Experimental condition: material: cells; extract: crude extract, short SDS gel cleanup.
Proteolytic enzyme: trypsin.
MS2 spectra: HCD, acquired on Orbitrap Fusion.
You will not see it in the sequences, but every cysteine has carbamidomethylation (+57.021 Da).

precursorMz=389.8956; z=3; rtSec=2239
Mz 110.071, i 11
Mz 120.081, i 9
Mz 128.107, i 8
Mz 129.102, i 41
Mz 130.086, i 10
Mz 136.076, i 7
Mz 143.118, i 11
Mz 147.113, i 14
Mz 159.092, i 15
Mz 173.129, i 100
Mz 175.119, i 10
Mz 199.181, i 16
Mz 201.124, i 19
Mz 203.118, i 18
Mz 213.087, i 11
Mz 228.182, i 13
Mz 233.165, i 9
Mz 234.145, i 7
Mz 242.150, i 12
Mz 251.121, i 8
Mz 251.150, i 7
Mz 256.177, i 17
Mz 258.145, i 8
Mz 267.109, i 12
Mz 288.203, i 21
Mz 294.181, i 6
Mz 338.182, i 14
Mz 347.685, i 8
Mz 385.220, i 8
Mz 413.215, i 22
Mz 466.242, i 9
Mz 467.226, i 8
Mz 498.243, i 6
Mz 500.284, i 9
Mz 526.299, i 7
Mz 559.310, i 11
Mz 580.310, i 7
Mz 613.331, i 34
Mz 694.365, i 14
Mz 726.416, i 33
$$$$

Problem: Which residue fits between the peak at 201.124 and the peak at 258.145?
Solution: They sit 57.021 apart, and that matches glycine (G) (residue mass 57.021).

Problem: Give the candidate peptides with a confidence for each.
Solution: TVGAILSLHEK
Chance of being right: 99%

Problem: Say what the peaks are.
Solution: 147.113 y1+ | 413.215 y3+ | 526.299 y4+ | 613.331 y5+ | 726.416 y6+ | 201.124 b2+ | 258.145 b3+ | 129.102 y1-H2O+ | 130.086 y1-NH3+ | 173.129 a2+ | 242.150 int GAI | 251.150 int LH | 267.109 int HE | 338.182 int SLH | 467.226 int SLHE | 110.071 imm(H)

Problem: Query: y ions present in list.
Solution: y1, y3, y4, y5 and y6.

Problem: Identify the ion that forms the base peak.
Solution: Assignment for m/z 173.129: a2+, i.e. the first 2 residues (TV), charge 1+, minus CO.

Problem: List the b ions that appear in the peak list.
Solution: b2 and b3.